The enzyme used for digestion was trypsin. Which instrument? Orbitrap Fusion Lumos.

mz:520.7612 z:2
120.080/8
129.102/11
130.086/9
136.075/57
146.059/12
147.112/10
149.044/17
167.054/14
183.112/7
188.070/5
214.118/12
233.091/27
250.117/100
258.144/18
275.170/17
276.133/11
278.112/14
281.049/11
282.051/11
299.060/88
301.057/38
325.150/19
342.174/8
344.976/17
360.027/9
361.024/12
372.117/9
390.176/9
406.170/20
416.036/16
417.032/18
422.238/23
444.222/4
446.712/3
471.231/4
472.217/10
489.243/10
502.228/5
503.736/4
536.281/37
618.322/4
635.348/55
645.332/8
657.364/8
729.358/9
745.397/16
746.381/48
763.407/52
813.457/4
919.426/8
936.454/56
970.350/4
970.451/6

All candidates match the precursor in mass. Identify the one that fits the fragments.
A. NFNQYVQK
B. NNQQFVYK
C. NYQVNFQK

The answer is NYQVNFQK, option C.

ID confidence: 99%
Fragment annotation: {"imm. F": 120.080, "y1-18": 129.102, "y1-17": 130.086, "imm. Y": 136.075, "y1": 147.112, "int. VN": 214.118, "a2": 250.117, "y2-17": 258.144, "y2": 275.170, "int. FQ": 276.133, "b2": 278.112, "int. QVN": 342.174, "int. NFQ": 390.176, "b3": 406.170, "y3": 422.238, "int. QVNF": 489.243, "y4": 536.281, "y5-17": 618.322, "y5": 635.348, "y6-17": 746.381, "y6": 763.407}